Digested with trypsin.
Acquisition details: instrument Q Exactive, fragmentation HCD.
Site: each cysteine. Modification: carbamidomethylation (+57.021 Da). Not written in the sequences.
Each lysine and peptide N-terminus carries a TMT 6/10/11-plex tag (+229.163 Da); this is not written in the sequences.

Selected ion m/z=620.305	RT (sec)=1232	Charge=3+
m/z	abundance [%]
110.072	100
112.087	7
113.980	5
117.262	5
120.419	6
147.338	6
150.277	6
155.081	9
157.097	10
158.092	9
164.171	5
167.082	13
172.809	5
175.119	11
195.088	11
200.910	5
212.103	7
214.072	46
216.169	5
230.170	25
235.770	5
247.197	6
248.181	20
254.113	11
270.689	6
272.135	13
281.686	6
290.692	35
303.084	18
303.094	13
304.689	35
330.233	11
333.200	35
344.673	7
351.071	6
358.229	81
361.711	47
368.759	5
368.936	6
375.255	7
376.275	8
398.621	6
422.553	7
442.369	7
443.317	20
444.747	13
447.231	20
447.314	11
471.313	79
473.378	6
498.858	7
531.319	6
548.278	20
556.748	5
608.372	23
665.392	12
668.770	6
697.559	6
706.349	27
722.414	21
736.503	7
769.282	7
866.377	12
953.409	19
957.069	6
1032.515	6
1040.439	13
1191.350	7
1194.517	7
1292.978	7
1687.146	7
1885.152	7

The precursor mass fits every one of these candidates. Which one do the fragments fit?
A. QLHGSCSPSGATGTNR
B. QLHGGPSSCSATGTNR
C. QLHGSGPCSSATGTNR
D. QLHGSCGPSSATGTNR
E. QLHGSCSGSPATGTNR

It's B: QLHGGPSSCSATGTNR. The matched b and y ions number 10 for A, 16 for B, 12 for C, 11 for D and 10 for E.

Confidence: almost certain, 99%
What each peak is: 175.119 y1 | 447.231 y4 | 548.278 y5 | 706.349 y7 | 866.377 y8 | 953.409 y9 | 1040.439 y10 | 1194.517 y12 | 358.229 b1 | 471.313 b2 | 608.372 b3 | 304.689 b3(2+) | 665.392 b4 | 333.200 b4(2+) | 722.414 b5 | 361.711 b5(2+) | 158.092 y1-NH3 | 272.135 y2-NH3 | 344.673 y7-H2O(2+) | 444.747 b7-H2O(2+) | 330.233 a1 | 443.317 a2 | 155.081 int. GP | 195.088 int. HG | 212.103 int. GGP | 110.072 Imm-H | 112.087 Imm-R-NH3 | 230.170 cleaved tag